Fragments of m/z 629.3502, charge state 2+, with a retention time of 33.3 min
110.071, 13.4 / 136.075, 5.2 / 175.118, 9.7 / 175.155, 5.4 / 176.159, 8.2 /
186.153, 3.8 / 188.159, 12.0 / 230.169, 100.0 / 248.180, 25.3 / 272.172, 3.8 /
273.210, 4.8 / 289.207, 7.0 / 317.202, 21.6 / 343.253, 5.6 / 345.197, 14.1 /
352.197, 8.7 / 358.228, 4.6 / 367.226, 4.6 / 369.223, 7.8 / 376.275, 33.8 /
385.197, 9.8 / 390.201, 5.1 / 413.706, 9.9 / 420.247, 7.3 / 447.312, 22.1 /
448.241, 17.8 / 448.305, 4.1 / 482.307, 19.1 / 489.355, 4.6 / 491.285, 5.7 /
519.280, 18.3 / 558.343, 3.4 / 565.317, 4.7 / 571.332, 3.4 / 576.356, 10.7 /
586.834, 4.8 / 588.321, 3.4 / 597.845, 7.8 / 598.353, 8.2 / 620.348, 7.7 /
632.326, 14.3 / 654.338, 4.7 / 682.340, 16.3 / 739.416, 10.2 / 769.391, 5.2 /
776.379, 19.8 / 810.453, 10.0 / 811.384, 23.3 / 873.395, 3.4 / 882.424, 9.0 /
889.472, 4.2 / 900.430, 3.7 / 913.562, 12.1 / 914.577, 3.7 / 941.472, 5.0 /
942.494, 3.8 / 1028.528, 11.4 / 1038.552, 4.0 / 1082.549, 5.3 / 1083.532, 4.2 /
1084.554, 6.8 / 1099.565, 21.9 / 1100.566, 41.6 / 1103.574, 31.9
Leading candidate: [+229.1629]-SMAYEAK[+229.1629]
Certainty: very high, 99%
Competing matches: -
Formula: C50[13C]8H94N10[15N]2O16S | Error: +1.4 ppm | Explained intensity: 44% | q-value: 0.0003 | Precursor neutral mass: 1256.686 Da | Order not shown by the fragments: none
Peak labels: imm(Y) 136.075, whole tag 230.169, a1 289.207, b1 317.202, y1 376.275, a2 420.247, y2 447.312, b2 448.241, a3 491.285, b3 519.280, y3-H2O 558.343, y3 576.356, p-H2O++ 620.348, b4 682.340, y4 739.416, y5 810.453, b5 811.384, b6 882.424

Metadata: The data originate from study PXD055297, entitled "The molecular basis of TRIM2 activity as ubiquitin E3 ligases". The study's record names Homo sapiens and Mus musculus. Experimental condition: method: TMT isobaric labelling, high pH reversed-phase fractionation, nanoLC-MS/MS DDA; fraction: fraction 11. Protease: trypsin. The fragmentation method was HCD.